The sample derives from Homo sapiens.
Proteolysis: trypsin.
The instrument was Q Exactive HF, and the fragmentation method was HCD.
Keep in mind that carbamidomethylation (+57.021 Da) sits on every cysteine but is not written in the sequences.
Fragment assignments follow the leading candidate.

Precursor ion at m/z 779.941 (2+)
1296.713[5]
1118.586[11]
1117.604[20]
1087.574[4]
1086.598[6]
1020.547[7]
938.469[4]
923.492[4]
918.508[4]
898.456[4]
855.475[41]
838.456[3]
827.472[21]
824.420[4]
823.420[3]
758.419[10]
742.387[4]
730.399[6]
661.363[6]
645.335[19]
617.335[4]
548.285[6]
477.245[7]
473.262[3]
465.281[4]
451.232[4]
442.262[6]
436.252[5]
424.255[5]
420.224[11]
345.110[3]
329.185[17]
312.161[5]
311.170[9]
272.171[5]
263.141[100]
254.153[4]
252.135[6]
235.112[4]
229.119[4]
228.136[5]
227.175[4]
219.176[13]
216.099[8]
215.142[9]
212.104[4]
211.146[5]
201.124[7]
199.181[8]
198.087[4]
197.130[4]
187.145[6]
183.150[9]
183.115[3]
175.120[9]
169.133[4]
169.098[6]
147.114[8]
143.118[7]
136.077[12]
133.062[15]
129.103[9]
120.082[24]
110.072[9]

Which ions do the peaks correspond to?
y2 (263.141), immonium F (120.082), y11 (1117.604), b3 (329.185), int. PPPQ (420.224), b3-18 (311.170), b2 (216.099), int. PPPQG (477.245), y10 (1020.547), int. PPQGPA (548.285), b4 (442.262), b11 (1086.598), b3-17 (312.161), b4-18 (424.255), b13 (1296.713), b9 (918.508), y9 (923.492), int. PQGPA (451.232), b2-18 (198.087)

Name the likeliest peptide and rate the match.
1. QSILPPPQGPAPIPF - near certain, 98%

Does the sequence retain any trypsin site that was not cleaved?
Count: 0.

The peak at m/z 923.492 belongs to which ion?
m/z 923.492 is y9: the last 9 residues (PQGPAPIPF), charge 1+.

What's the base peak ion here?
You are looking at y2 at m/z 263.141, which corresponds to the last 2 residues (PF), charge 1+.

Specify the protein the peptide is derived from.
Epidermal growth factor receptor kinase substrate 8-like protein 2 (EPS8L2, Q9H6S3), residues 196 to 210.